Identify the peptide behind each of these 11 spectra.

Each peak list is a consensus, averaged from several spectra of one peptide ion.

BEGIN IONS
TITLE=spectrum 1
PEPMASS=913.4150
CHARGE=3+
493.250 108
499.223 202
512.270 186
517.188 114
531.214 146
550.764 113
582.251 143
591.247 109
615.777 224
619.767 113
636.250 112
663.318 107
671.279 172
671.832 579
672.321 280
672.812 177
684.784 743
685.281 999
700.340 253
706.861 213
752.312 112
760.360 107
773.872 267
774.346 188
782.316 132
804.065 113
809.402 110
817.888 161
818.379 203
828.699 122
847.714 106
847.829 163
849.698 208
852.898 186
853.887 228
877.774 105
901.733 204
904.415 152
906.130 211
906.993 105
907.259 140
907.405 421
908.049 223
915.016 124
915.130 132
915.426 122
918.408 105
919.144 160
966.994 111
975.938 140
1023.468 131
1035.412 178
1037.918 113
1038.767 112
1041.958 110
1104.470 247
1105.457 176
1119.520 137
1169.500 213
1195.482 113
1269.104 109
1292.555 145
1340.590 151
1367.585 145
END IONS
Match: PTHYHVLHDEIGFSADEMQEFVH
Estimated confidence: fairly high
Other possibilities: none found
Peak labels:
b8++: 493.250
b4: 499.223
b9++: 550.764
b11++: 671.832
b12++: 700.340
b13++: 773.872
b15++: 852.898
p-H2O+++: 907.405
b19++: 1104.470
y9: 1105.457

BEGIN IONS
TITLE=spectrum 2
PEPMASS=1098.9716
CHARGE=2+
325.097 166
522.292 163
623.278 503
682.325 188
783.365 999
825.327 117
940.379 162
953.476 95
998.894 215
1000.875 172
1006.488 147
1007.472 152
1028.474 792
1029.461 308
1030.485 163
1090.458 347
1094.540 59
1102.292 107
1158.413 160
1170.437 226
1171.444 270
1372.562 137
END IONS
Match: LSC[Carbamidomethyl]YVSDDGC[Carbamidomethyl]SAVTC[Carbamidomethyl]YALR
Estimated confidence: fairly high
Other possibilities: none found
Peak labels:
y4: 522.292
b5: 623.278
y5: 682.325
y6: 783.365
b7: 825.327
b8: 940.379
y8: 953.476
y17++: 998.894
p-NH3++: 1090.458
y12: 1372.562

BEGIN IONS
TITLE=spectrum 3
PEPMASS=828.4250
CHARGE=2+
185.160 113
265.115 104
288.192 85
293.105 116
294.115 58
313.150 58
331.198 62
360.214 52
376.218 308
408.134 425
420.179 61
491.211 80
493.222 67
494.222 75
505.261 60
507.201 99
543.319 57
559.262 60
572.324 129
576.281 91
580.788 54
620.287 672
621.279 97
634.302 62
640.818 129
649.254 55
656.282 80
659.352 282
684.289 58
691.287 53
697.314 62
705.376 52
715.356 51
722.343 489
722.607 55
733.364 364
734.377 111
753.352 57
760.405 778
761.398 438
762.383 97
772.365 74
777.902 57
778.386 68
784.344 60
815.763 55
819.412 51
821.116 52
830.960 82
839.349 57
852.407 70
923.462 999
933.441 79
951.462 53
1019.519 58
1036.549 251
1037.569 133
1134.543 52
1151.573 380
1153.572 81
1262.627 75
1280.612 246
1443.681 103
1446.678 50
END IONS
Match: LVYEDIYTSFHIR
Estimated confidence: high
Other possibilities: none found
Peak labels:
a2: 185.160
internal-YT: 265.115
internal-YE: 293.105
b3: 376.218
internal-YED: 408.134
internal-DIYT: 493.222
b4: 505.261
internal-VYED: 507.201
y4: 572.324
y9++: 576.281
b5: 620.287
y10++: 640.818
y5: 659.352
a6: 705.376
b6-H2O: 715.356
y11++: 722.343
b6: 733.364
b6 M+1: 734.377
y6: 760.405
y6 M+1: 761.398
p-H2O++: 819.412
y7: 923.462
y8-NH3: 1019.519
y8: 1036.549
y8 M+1: 1037.569
y9-NH3: 1134.543
y9: 1151.573
y10: 1280.612
y11: 1443.681

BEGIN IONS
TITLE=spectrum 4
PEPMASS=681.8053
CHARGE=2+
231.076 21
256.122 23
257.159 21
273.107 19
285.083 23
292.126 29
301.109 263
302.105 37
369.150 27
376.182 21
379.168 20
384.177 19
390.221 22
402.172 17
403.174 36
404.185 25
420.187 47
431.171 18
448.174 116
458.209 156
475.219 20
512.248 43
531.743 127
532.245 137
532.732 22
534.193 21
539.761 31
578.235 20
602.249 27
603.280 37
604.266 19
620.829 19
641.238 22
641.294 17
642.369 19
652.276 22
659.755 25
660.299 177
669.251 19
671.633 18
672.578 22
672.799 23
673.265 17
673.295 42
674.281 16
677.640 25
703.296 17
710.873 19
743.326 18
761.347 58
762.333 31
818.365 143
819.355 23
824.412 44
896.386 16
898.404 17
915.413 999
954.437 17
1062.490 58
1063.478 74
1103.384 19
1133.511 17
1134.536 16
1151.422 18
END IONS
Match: NDAFPGTGAGAGGDR
Estimated confidence: high
Other possibilities: none found
Peak labels:
internal-PGT: 256.122
b3: 301.109
internal-PGTGA: 384.177
y4: 404.185
a4: 420.187
b4: 448.174
y11++: 458.209
y5: 475.219
y12++: 531.743
y6: 532.245
b6: 602.249
y7: 603.280
y8: 660.299
p-H2O++: 672.799
p-NH3++: 673.295
b7: 703.296
y9-H2O: 743.326
y9: 761.347
y10: 818.365
y10 M+1: 819.355
y11-NH3: 898.404
y11: 915.413
y12: 1062.490
y12 M+1: 1063.478
y13: 1133.511

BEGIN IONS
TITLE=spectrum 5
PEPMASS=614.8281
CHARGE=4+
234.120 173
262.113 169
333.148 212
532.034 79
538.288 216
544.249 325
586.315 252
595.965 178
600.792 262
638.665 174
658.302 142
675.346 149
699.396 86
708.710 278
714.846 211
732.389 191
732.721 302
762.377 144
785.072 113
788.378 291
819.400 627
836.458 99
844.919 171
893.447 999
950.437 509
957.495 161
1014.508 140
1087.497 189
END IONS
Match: NFAPLKPLFLDLHMGSHSYLR
Estimated confidence: high
Other possibilities: none found
Peak labels:
a2: 234.120
b2: 262.113
b3: 333.148
y4: 538.288
y9++: 544.249
y20++++: 586.315
y15+++: 595.965
y10++: 600.792
y16+++: 638.665
y11++: 658.302
y5: 675.346
internal-PLFLDL: 699.396
y18+++: 708.710
y12++: 714.846
y19+++: 732.389
y19+++ M+1: 732.721
y6: 762.377
y13++: 788.378
y7: 819.400
y14++: 844.919
y15++: 893.447
y8: 950.437
y16++: 957.495
y9: 1087.497

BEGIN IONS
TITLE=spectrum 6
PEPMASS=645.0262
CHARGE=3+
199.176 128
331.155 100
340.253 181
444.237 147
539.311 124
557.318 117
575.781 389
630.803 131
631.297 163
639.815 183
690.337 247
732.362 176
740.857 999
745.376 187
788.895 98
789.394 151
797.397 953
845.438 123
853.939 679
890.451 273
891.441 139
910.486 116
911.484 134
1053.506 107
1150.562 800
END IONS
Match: LLIITTQPYTEDEIRK
Estimated confidence: high
Other possibilities: none found
Peak labels:
a2: 199.176
internal-TTQ: 331.155
b3: 340.253
internal-ITTQ: 444.237
y9++: 575.781
y10-H2O++: 630.803
y10-NH3++: 631.297
y10++: 639.815
y11++: 690.337
y12-NH3++: 732.362
y12++: 740.857
y13-NH3++: 788.895
y6: 789.394
y13++: 797.397
y14-NH3++: 845.438
y14++: 853.939
y7: 890.451
y7 M+1: 891.441
y15++: 910.486
y8: 1053.506
y9: 1150.562

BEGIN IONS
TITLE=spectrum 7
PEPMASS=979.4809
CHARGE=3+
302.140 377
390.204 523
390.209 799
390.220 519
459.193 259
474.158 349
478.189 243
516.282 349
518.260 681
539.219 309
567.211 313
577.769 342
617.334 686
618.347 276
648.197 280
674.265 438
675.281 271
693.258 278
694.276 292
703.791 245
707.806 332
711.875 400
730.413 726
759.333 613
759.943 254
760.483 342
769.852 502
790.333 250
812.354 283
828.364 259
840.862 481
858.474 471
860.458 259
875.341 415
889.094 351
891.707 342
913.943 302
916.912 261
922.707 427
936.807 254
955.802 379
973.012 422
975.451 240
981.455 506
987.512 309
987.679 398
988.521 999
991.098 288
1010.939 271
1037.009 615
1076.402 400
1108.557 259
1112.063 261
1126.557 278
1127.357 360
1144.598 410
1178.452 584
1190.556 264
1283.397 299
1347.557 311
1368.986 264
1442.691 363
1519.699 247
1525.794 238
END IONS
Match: M[Oxidation]C[Carbamidomethyl]GTYGATFATIGGLYIGVEQLVQSQR
Estimated confidence: fairly high
Other possibilities: none found
Peak labels:
y3: 390.209
y4: 518.260
y5: 617.334
y5 M+1: 618.347
b7-CH4SO: 693.258
y6: 730.413
y7: 858.474
y8: 987.512
b10: 1076.402
y10-NH3: 1126.557
b13: 1347.557

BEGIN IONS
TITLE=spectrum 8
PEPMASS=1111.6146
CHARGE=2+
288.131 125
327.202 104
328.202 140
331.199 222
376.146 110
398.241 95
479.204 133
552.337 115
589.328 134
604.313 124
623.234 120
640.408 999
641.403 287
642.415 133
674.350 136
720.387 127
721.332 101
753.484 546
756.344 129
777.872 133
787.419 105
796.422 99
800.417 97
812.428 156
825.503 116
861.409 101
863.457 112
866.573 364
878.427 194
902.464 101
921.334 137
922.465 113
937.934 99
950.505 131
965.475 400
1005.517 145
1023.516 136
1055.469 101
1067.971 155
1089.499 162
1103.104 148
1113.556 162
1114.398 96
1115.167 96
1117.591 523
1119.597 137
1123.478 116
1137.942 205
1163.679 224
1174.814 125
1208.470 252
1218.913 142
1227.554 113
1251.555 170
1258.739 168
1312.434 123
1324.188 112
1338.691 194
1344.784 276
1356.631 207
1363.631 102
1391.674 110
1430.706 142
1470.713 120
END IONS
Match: NVIFEAGFSDYIIIPVLGVR
Estimated confidence: fairly high
Other possibilities: none found
Peak labels:
b3: 327.202
y3: 331.199
internal-SDYI: 479.204
y6: 640.408
y6 M+1: 641.403
y6 M+2: 642.415
b6: 674.350
y7: 753.484
b8-NH3: 861.409
y8: 866.573
b8: 878.427
b9: 965.475
p-NH3++: 1103.104
y12: 1344.784
b12: 1356.631

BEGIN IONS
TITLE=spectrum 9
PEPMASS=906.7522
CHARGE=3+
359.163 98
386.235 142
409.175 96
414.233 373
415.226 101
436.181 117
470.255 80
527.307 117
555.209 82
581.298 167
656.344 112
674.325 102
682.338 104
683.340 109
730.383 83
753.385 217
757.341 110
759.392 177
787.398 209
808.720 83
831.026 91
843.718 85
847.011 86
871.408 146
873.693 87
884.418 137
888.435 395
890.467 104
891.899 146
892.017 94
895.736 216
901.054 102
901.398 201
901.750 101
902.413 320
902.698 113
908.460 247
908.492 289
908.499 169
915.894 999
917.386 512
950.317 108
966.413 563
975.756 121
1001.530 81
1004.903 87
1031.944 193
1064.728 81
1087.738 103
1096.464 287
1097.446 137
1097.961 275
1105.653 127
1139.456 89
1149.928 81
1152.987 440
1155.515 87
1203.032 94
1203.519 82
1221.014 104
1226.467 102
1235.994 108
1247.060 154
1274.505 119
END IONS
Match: LNSVLEMTPSGDC[Carbamidomethyl]VTTEMATPEAHK
Estimated confidence: fairly high
Other possibilities: none found
Peak labels:
a4: 386.235
b4: 414.233
b5: 527.307
y5: 581.298
b6: 656.344
y6: 682.338
y7: 753.385
a7: 759.392
b7: 787.398
y23+++: 831.026
b8-NH3: 871.408
y8: 884.418
b8: 888.435
p-NH3+++: 901.054
p-NH3+++ M+1: 901.398
y17++: 915.894
y18++: 966.413
y19++: 1031.944
y20++: 1096.464
y10-NH3: 1097.446
y21++: 1152.987

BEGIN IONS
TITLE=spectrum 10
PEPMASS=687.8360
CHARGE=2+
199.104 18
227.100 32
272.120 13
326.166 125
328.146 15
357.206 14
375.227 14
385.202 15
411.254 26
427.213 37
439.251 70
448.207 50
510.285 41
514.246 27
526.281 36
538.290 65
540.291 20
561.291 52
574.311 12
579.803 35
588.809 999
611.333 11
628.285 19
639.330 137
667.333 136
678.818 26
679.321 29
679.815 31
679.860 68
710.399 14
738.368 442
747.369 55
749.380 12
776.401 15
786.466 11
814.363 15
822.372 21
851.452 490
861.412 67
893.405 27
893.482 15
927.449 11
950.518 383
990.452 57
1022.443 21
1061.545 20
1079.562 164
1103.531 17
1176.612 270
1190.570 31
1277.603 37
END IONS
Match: PSSLENWISEGR
Estimated confidence: high
Other possibilities: none found
Peak labels:
b3: 272.120
a4: 357.206
b4: 385.202
y4: 448.207
b5: 514.246
y5: 561.291
b6: 628.285
p-H2O++: 678.818
p-NH3++: 679.321
p-NH3++ M+1: 679.815
y6: 747.369
b7: 814.363
y7: 861.412
b8: 927.449
y8: 990.452
y9: 1103.531
y10: 1190.570
y11: 1277.603

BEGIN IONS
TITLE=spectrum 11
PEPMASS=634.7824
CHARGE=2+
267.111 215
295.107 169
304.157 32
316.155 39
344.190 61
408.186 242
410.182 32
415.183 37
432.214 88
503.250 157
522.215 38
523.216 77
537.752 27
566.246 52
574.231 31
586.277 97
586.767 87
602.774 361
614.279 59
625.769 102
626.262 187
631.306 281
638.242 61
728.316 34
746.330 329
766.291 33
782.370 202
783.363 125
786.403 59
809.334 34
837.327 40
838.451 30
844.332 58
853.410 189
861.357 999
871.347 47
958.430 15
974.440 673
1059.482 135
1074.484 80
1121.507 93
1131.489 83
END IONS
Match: M[Oxidation]FLDDQAQER
Estimated confidence: high
Other possibilities: none found
Peak labels:
a2: 267.111
b2: 295.107
y2: 304.157
y5++: 316.155
b3-CH4SO: 344.190
b3: 408.186
y3-NH3: 415.183
y3: 432.214
y4: 503.250
b4: 523.216
p-CH4SO++: 602.774
y5-NH3: 614.279
p-H2O++: 625.769
p-NH3++: 626.262
y5: 631.306
b5: 638.242
y6-H2O: 728.316
y6: 746.330
b6: 766.291
a7: 809.334
b7: 837.327
y7-NH3: 844.332
y7: 861.357
y8: 974.440
y9: 1121.507

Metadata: Origin (species): Zea mays. The spectra were recorded with CID fragmentation.